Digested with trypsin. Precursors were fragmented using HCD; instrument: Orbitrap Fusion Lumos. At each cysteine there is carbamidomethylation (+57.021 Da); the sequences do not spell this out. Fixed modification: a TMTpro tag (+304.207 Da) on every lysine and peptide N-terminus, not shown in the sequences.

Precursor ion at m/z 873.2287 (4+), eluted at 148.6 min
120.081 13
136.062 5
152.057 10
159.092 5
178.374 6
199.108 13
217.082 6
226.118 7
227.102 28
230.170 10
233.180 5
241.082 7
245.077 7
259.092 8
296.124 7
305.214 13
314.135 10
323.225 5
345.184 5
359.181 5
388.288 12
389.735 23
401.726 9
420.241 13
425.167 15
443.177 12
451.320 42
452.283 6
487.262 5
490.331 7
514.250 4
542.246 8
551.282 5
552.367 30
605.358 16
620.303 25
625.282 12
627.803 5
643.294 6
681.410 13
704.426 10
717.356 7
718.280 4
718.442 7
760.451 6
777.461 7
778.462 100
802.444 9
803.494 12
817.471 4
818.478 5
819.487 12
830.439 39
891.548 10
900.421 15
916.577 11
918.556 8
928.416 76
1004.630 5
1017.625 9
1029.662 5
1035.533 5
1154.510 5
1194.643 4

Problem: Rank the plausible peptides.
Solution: DMS[+79.9663]PLPESEVTLGKDVVILPETK
Match confidence: 99%

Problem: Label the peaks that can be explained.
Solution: 199.108 is int(PE-CO), 217.082 is int(ES), 227.102 is int(PE), 296.124 is int(PES-H2O), 305.214 is intact tag, 314.135 is int(PES), 389.735 is y4++, 420.241 is b1+, 443.177 is int(PESE), 451.320 is y1+, 490.331 is int(GK), 542.246 is int(PESEV), 551.282 is b2+, 552.367 is y2+, 605.358 is int(GKD), 620.303 is b3-H3PO4+, 643.294 is int(PESEVT), 681.410 is y3+, 704.426 is int(GKDV), 717.356 is b4-H3PO4+, 718.280 is b3+, 718.442 is int(LGKD), 760.451 is y4-H2O+, 778.462 is y4+, 830.439 is b5-H3PO4+, 891.548 is y5+, 900.421 is a5+, 928.416 is b5+, 1004.630 is y6+, 1154.510 is b7+, 1194.643 is b17-H3PO4++

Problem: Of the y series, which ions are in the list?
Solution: y1, y2, y3, y4, y5 and y6.

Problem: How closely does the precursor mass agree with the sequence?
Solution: Since the calculated m/z is 873.2300, the error works out to -1.5 ppm.

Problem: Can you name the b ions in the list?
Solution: b1, b2, b3, b5 and b7.

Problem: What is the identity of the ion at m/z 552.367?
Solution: The peak at m/z 552.367 comes from y2+, that is, the last 2 residues (TK), charge 1+.